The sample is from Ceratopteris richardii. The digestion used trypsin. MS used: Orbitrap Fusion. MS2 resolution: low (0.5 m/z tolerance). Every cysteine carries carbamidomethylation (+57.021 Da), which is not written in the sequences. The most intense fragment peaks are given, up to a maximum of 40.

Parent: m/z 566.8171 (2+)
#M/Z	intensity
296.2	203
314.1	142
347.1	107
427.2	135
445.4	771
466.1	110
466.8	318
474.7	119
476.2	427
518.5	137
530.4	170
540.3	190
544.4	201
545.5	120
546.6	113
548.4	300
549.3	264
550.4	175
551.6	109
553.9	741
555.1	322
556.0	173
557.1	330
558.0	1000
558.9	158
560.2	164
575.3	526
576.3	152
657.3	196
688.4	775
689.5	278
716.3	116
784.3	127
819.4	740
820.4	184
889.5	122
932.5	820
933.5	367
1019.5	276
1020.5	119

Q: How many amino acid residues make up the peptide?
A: It contains 10 residues.

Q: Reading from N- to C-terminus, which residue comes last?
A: Lysine [K].

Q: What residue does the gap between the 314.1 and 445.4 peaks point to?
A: Measured gap 131.3 versus residue mass 131.0: a match to methionine (M).

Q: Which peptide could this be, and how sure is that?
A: ISLMLVEEAK (99%)

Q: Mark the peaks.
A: {"347.1": "y3+", "476.2": "y4+", "575.3": "y5+", "688.4": "y6+", "819.4": "y7+", "932.5": "y8+", "466.8": "y8++", "1019.5": "y9+", "314.1": "b3+", "445.4": "b4+", "657.3": "b6+", "296.2": "b3-H2O+", "427.2": "b4-H2O+", "540.3": "b5-H2O+", "558.0": "prec-H2O++", "576.3": "y5+ isotope", "689.5": "y6+ isotope", "820.4": "y7+ isotope", "933.5": "y8+ isotope", "1020.5": "y9+ isotope"}

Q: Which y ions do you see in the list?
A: y3, y4, y5, y6, y7, y8 and y9.

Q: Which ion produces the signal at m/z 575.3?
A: mz=575.3; ion=y5+; description=the last 5 residues (VEEAK), charge 1+